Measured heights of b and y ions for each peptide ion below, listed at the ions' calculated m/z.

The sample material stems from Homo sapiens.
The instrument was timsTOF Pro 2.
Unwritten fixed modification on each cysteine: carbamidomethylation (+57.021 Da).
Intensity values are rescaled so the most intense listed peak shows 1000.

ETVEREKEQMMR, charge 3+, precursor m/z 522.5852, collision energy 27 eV
436.727 <456> (b7^2)
437.200 <405> (y3)
501.249 <684> (b8^2)
554.273 <633> (y8^2)
565.258 <525> (y4)
565.278 <374> (b9^2)
618.795 <874> (y9^2)
630.798 <342> (b10^2)
668.329 <854> (y10^2)
694.301 <323> (y5)
718.853 <1000> (y11^2)
744.352 <215> (b6)
822.396 <260> (y6)
872.447 <196> (b7)
951.439 <374> (y7)

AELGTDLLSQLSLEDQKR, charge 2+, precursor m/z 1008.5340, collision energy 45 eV
431.272 <739> (y3)
546.299 <1000> (y4)
675.342 <554> (y5)
700.351 <598> (b7)
788.426 <272> (y6)
813.435 <609> (b8)
875.458 <359> (y7)
988.542 <120> (y8)
1028.526 <457> (b10)
1116.601 <652> (y9)
1141.610 <337> (b11)
1203.633 <250> (y10)
1585.796 <435> (b15)
1645.875 <141> (y14)

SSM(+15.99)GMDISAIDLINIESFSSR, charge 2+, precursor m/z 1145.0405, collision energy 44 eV
583.283 <648> (y5)
738.280 <757> (b7)
825.410 <270> (y7)
896.349 <1000> (b9)
1009.433 <729> (b10)
1052.537 <784> (y9)
1165.621 <135> (y10)

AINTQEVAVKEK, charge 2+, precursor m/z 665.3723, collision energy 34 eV
276.155 <271> (y2)
299.171 <741> (b3)
404.250 <580> (y3)
503.319 <1000> (y4)
528.278 <839> (b5)
574.356 <383> (y5)
657.320 <309> (b6)
673.424 <444> (y6)
802.467 <469> (y7)
827.426 <494> (b8)
926.494 <926> (b9)
930.525 <531> (y8)
1031.573 <494> (y9)
1145.616 <519> (y10)
1183.632 <481> (b11)

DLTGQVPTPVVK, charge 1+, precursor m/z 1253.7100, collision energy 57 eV
442.302 <225> (y4)
515.246 <202> (b5)
543.350 <91> (y5)
614.314 <217> (b6)
640.403 <1000> (y6)
739.471 <198> (y7)
812.415 <142> (b8)
867.530 <194> (y8)
909.468 <261> (b9)
924.551 <47> (y9)
1008.536 <174> (b10)
1025.599 <249> (y10)
1107.604 <123> (b11)
1138.683 <83> (y11)

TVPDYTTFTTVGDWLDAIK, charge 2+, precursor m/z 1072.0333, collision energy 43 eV
260.197 <471> (y2)
331.234 <627> (y3)
576.266 <1000> (b5)
778.362 <196> (b7)
860.451 <510> (y7)
917.473 <235> (y8)
925.430 <726> (b8)
1016.541 <686> (y9)
1117.589 <490> (y10)
1218.636 <549> (y11)
1283.615 <216> (b12)
1466.753 <490> (y13)

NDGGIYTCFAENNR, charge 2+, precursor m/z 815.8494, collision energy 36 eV
344.120 <678> (b4)
457.204 <310> (b5)
532.247 <586> (y4)
603.284 <575> (y5)
620.267 <287> (b6)
721.315 <552> (b7)
750.353 <1000> (y6)
910.384 <172> (y7)
1011.431 <954> (y8)
1174.495 <885> (y9)
1344.600 <770> (y11)

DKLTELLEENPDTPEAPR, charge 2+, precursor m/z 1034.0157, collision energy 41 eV
244.129 <1000> (b2)
357.213 <818> (b3)
569.304 <354> (y5)
813.472 <707> (b7)
882.432 <495> (y8)
996.474 <424> (y9)
1254.560 <444> (y11)

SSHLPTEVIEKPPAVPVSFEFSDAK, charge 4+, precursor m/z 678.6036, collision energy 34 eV
218.150 <81> (y2)
312.130 <362> (b3)
376.682 <176> (b7^2)
420.209 <81> (y4)
425.214 <305> (b4)
426.217 <378> (b8^2)
465.714 <205> (y8^2)
482.759 <127> (b9^2)
515.248 <111> (y9^2)
563.774 <565> (y10^2)
567.277 <235> (y5)
611.327 <235> (b11^2)
613.309 <151> (y11^2)
623.315 <68> (b6)
659.854 <232> (b12^2)
696.320 <292> (y6)
697.354 <135> (y13^2)
708.380 <251> (b13^2)
743.899 <584> (b14^2)
745.880 <62> (y14^2)
752.357 <300> (b7)
793.433 <581> (b15^2)
809.927 <57> (y15^2)
841.959 <159> (b16^2)
843.388 <162> (y7)
851.426 <354> (b8)
891.493 <222> (b17^2)
930.420 <1000> (y8)
930.991 <143> (y17^2)
935.009 <238> (b18^2)
964.510 <165> (b9)
1029.489 <159> (y9)
1093.552 <100> (b10)
1095.570 <135> (y20^2)
1126.542 <124> (y10)
1221.647 <95> (b11)
1225.610 <27> (y11)

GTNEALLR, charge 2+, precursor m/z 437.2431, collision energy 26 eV
273.119 <51> (b3)
288.203 <188> (y2)
401.287 <527> (y3)
402.162 <62> (b4)
472.324 <814> (y4)
473.199 <28> (b5)
586.283 <25> (b6)
601.367 <445> (y5)
699.367 <24> (b7)
715.410 <1000> (y6)
816.457 <29> (y7)

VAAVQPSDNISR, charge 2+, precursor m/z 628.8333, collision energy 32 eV
242.150 <376> (b3)
341.218 <289> (b4)
375.235 <232> (y3)
469.277 <97> (b5)
489.278 <191> (y4)
566.330 <235> (b6)
691.337 <81> (y6)
788.390 <1000> (y7)
916.448 <453> (y8)
995.516 <77> (b10)
1015.517 <144> (y9)
1082.548 <208> (b11)
1086.554 <34> (y10)
1157.591 <309> (y11)

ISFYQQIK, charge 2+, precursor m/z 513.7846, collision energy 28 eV
388.255 <274> (y3)
511.255 <95> (b4)
516.314 <162> (y4)
639.314 <349> (b5)
679.377 <822> (y5)
767.372 <241> (b6)
826.446 <403> (y6)
880.456 <178> (b7)
913.478 <1000> (y7)